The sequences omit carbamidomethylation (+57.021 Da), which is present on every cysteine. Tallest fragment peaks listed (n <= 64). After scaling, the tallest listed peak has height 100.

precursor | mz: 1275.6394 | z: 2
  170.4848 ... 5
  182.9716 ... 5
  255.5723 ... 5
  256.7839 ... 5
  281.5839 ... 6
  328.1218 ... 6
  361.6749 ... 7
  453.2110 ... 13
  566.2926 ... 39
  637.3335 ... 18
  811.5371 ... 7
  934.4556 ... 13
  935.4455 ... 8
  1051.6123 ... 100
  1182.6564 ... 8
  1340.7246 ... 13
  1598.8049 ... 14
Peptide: (pyro)-QLNNLADSIEEGTMPPELVEVIR (confidence 90%)
Formula: C110H180N28O39S; Mass error: -1.6 ppm; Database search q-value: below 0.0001
Peak annotations: b4 at 453.2110, b5 at 566.2926, b6 at 637.3335, b9-H2O at 934.4556, b9-NH3 at 935.4455, y9 at 1051.6123, y10 at 1182.6564, y12 at 1340.7246, y14 at 1598.8049

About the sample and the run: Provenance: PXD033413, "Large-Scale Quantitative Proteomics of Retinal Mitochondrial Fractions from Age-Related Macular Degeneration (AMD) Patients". Source organism: Homo sapiens. The sample: material: retinal pigment epithelium, organelle-enriched fraction; clinical group: early AMD (Minnesota Grading System stage 2). For digestion, trypsin was used. Mass spectrometer used: Orbitrap Fusion Lumos.